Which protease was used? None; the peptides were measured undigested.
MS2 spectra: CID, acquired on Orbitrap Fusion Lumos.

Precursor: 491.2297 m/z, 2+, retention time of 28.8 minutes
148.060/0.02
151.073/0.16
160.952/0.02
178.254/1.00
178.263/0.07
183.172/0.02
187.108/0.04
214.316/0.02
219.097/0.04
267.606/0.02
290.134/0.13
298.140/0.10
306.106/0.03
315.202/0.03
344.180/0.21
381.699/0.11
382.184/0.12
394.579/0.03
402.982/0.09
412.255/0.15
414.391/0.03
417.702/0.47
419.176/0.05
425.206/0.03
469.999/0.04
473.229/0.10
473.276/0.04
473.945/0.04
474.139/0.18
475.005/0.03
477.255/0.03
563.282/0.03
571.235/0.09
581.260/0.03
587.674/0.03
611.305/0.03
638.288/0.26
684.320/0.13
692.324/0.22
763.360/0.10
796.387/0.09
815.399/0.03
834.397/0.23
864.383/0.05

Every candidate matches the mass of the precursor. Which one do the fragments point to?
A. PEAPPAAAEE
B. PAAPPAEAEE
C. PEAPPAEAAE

The answer is C. Count of matched b and y ions: 6 for A, 2 for B and 10 for C.

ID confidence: 99%
Fragment assignments:
y1 148.060
y2 219.097
y3 290.134
y4 419.176
y7 684.320
b3 298.140
b6 563.282
b7 692.324
b8 763.360
b9 834.397